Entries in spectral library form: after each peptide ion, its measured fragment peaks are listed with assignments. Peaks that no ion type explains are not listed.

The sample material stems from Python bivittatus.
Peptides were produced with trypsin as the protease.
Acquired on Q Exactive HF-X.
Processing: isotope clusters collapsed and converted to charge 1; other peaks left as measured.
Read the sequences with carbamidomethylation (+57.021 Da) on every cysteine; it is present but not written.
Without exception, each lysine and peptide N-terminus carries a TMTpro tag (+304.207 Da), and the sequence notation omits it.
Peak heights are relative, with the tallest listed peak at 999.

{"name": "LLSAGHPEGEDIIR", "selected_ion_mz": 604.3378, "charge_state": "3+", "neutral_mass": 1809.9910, "peak_list": [[110.072, 999, "imm. H"], [175.119, 191, "y1"], [199.108, 74, "int PE-CO"], [227.103, 53, "int PE"], [271.177, 29, "y2-NH3"], [305.214, 65, "cleaved tag"], [390.304, 58, "a1"], [401.287, 184, "y3"], [413.170, 37, "int PEGE"], [418.299, 186, "b1"], [516.314, 60, "y4"], [528.194, 87, "int PEGED"], [531.383, 133, "b2"], [600.404, 72, "b3-H2O"], [618.415, 145, "b3"], [641.278, 30, "int PEGEDI"], [671.441, 50, "b4-H2O"], [689.452, 149, "b4"], [702.378, 270, "y6"], [746.474, 550, "b5"], [813.410, 40, "y7-H2O"], [831.421, 186, "y7"], [928.474, 404, "y8"], [1065.534, 35, "y9"], [1122.553, 49, "y10"]]}
Assignment confidence: 99%

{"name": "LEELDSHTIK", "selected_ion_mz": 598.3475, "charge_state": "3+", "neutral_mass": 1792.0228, "peak_list": [[110.072, 999, "imm. H"], [225.098, 135, "int SH"], [305.214, 133, "cleaved tag"], [418.299, 116, "b1"], [451.320, 628, "y1"], [547.342, 90, "b2"], [564.405, 422, "y2"], [665.452, 331, "y3"], [676.385, 201, "b3"], [784.500, 85, "y4-H2O"], [789.468, 68, "b4"], [802.511, 67, "y4"], [871.533, 58, "y5-H2O"], [904.496, 293, "b5"], [973.518, 90, "b6-H2O"], [991.528, 206, "b6"], [1100.591, 82, "a7"], [1110.576, 48, "b7-H2O"], [1128.585, 55, "b7"], [1211.623, 106, "b8-H2O"], [1229.633, 69, "b8"], [1793.039, 85, "precursor"]]}
Assignment confidence: 99%

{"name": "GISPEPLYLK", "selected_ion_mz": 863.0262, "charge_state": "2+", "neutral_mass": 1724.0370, "peak_list": [[136.076, 142, "imm. Y"], [305.214, 408, "cleaved tag"], [362.236, 344, "b1"], [447.324, 188, "a2"], [451.320, 999, "y1"], [475.320, 502, "b2"], [534.357, 99, "a3"], [562.353, 629, "b3"], [564.404, 441, "y2"], [582.357, 184, "y7 2+"], [727.467, 342, "y3"], [760.452, 105, "a5"], [788.448, 585, "b5"], [937.605, 741, "y5"], [998.586, 255, "b7"], [1161.648, 230, "b8"], [1163.701, 395, "y7"], [1250.730, 199, "y8"], [1274.732, 183, "b9"]]}
Assignment confidence: 99%

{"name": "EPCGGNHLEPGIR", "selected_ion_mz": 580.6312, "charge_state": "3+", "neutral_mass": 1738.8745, "peak_list": [[110.072, 701, "imm. H"], [175.119, 272, "y1"], [251.149, 51, "int HL"], [258.091, 52, "int PC"], [305.214, 63, "cleaved tag"], [406.262, 48, "a1"], [425.251, 146, "y4-NH3"], [434.257, 585, "b1"], [442.277, 999, "y4"], [486.177, 48, "int PCGGN"], [553.310, 80, "y5-H2O"], [571.320, 337, "y5"], [684.404, 445, "y6"], [691.340, 71, "b3"], [805.383, 103, "b5"], [821.463, 243, "y7"], [891.430, 55, "a6"], [919.426, 376, "b6"], [935.505, 49, "y8"], [992.526, 49, "y9"], [1028.490, 248, "a7"], [1039.458, 74, "b7-NH3"], [1049.548, 155, "y10"], [1056.485, 247, "b7"], [1169.569, 72, "b8"], [1192.551, 48, "y11-NH3"], [1209.578, 112, "y11"], [1289.605, 143, "y12-NH3"], [1298.611, 119, "b9"], [1306.632, 550, "y12"], [1739.882, 235, "precursor"]]}
Assignment confidence: 99%